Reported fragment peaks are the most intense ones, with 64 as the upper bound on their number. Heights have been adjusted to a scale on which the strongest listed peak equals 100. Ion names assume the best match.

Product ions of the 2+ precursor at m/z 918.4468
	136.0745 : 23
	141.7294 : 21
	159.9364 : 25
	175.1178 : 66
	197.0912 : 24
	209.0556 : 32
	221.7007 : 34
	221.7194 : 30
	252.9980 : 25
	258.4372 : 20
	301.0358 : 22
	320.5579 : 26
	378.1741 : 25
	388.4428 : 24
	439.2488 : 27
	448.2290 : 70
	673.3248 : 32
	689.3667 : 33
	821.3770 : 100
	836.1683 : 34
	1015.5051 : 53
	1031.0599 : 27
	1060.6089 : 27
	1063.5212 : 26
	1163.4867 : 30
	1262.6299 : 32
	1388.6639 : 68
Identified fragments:
175.1178	y_1
821.3770	y_7
1388.6639	y_12
448.2290	b_4
1015.5051	b_9
378.1741	y_3-NH3
136.0745	imm(Y)
Suggested sequence: GFSRPVELEPEEAGYR, fairly confident
Modifications: none
Molecular formula: C81H122N22O27
Precursor error: -3.2 ppm
Intensity explained: 42%
Taxon: Nitrospira moscoviensis
Observed mass: 1834.879 Da

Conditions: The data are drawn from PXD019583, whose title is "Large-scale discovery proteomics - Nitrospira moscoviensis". Organism: Nitrospira moscoviensis. Recorded for this sample: run type: fraction series; strain: M-1; genome: NZ_CP011801.1; material: cells; medium: NOB mineral salts medium with nitrite; setting: membrane bioreactor, steady state; extract: soluble protein fraction, high pH reversed-phase fractionated; fraction: high pH fraction 3. The protease used was trypsin. MS/MS acquired on Q Exactive.